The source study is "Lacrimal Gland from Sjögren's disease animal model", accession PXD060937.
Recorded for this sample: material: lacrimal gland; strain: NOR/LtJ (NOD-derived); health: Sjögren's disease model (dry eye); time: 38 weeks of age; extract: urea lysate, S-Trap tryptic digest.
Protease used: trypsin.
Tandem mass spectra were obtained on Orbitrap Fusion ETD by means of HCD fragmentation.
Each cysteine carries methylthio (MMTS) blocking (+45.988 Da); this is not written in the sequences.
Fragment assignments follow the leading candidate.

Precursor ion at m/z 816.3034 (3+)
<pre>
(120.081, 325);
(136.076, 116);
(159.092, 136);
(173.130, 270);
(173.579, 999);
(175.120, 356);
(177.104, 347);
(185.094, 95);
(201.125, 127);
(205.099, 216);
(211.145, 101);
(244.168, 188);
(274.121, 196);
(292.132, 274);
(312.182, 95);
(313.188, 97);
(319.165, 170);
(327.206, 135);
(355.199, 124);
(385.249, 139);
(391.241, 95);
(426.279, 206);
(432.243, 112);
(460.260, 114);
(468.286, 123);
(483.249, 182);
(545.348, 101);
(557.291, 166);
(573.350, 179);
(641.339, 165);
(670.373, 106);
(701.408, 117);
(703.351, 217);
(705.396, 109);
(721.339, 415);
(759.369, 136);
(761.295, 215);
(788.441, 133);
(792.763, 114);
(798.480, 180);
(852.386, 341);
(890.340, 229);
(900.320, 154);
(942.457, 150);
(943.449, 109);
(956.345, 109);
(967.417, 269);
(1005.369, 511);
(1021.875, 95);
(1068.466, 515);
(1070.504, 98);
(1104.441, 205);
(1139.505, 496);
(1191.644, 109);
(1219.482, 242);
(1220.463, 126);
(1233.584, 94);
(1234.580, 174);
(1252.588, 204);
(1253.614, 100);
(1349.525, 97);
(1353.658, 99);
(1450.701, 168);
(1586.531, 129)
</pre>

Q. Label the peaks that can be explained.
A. y1 +R 175.120; y2 +H 312.182; y4 +GN 483.249; y6 +CE 761.295; y7 +E 890.340; y8 +D 1005.369; y9 +V 1104.441; y10 +D 1219.482; y13^2 +SCE 792.763; y16^2 +SGA 900.320; y18^2 +DQ 1021.875; b2 +GF 205.099; b3 +S 292.132; b3-18 274.121; a2 177.104; Imm-F 120.081

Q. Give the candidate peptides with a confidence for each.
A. GFSLDQSGASCEDVDECEGNHR (99%)

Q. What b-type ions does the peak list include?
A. b2 and b3.

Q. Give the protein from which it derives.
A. Fibrillin-1 (Fbn1, Q61554), residues 2557 to 2578.